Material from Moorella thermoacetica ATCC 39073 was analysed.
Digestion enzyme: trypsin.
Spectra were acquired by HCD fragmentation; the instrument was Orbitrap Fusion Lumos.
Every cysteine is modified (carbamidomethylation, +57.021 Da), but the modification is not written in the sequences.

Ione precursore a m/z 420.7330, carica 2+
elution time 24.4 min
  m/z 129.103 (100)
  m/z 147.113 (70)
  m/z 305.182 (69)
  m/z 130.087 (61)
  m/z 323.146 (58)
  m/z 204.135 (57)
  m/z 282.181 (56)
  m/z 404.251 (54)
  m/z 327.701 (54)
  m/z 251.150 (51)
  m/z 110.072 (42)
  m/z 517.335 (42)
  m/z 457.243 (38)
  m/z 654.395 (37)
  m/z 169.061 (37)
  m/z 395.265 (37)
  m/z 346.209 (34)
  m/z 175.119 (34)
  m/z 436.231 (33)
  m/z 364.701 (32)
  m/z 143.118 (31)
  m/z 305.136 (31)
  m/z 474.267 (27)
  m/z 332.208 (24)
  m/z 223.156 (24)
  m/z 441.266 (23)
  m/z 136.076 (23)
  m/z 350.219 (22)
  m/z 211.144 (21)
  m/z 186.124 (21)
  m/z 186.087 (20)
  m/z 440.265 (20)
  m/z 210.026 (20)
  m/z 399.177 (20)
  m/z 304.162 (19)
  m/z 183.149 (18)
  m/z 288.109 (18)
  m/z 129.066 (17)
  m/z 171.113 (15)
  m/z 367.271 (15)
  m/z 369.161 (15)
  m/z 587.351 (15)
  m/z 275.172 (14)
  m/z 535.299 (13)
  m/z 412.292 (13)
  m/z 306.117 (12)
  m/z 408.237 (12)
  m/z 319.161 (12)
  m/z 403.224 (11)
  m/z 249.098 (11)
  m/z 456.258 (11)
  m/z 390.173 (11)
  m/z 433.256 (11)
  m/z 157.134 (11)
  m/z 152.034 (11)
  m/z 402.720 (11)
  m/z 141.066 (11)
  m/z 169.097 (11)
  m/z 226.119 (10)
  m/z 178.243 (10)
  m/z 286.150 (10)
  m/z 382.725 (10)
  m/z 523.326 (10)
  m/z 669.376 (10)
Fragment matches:
129.103	y1-H2O
130.087	y1-NH3
147.113	y1
226.119	a3
275.172	y3
346.209	y4
457.243	y5-NH3
474.267	y5
587.351	y6
ID: [Gln->pyro-Glu]-QAALQAGAK [very high]
Formula: C36H61N11O12
Calculated monoisotopic mass: 839.4501 Da
Intensity explained: 22%
Bond coverage: 5 of 8
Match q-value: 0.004